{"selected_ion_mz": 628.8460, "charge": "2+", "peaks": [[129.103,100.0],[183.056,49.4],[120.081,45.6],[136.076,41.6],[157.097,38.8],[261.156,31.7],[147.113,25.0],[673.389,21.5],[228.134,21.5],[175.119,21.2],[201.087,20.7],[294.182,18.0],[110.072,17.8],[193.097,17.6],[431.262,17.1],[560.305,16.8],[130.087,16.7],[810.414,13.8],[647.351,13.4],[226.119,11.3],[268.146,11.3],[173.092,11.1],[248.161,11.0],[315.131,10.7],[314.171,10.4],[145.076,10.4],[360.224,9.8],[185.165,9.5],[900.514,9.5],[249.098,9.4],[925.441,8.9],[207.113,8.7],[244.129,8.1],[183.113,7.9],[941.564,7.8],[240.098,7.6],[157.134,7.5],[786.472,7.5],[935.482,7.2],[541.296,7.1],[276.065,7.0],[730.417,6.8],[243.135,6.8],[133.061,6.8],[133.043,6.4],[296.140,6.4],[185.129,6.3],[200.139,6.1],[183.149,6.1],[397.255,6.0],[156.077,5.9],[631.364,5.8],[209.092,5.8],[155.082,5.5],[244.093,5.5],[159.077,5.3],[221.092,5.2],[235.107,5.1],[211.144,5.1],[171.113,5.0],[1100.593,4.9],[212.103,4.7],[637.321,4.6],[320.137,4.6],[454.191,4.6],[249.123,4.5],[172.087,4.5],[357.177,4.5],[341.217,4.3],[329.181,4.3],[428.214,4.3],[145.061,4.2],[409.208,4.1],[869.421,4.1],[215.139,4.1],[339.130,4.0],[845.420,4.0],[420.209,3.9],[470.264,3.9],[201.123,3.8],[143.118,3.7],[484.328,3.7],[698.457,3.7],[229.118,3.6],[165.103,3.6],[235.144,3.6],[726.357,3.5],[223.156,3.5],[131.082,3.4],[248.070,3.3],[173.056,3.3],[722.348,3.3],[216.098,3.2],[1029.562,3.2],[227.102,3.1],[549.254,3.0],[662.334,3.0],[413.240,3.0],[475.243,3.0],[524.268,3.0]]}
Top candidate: GVAENLLEAVNK
Est. probability: 99%
Monoisotopic mass: 1255.6772 Da; Precursor mass error: +0.2 ppm; Cleavages seen: 10 of 11; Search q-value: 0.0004; Measured neutral mass: 1255.677 Da; Residues the ladder does not order: G1-V2
Fragment assignments: 129.103 (a2), 130.087 (y1-NH3), 147.113 (y1), 157.097 (b2), 200.139 (a3), 228.134 (b3), 244.129 (y2-NH3), 261.156 (y2), 314.171 (int LEA), 315.131 (int AEN), 329.181 (a4), 341.217 (int NLL), 357.177 (b4), 360.224 (y3), 413.240 (int LEAV), 428.214 (int AENL), 431.262 (y4), 454.191 (b5-NH3), 470.264 (int ENLL), 560.305 (y5), 673.389 (y6), 786.472 (y7), 900.514 (y8), 1029.562 (y9), 1100.593 (y10)

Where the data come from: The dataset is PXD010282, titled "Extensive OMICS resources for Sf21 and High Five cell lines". Species listed for the study: Spodoptera frugiperda and Trichoplusia ni. Experimental condition: strain: Sf21; material: cells; extract: tryptic peptides, high pH reversed-phase prefractionated; method: MaxQuant Andromeda peak list, HCD FTMS. The protease here was trypsin. Charge deconvolution was applied to those fragments whose charge was readable.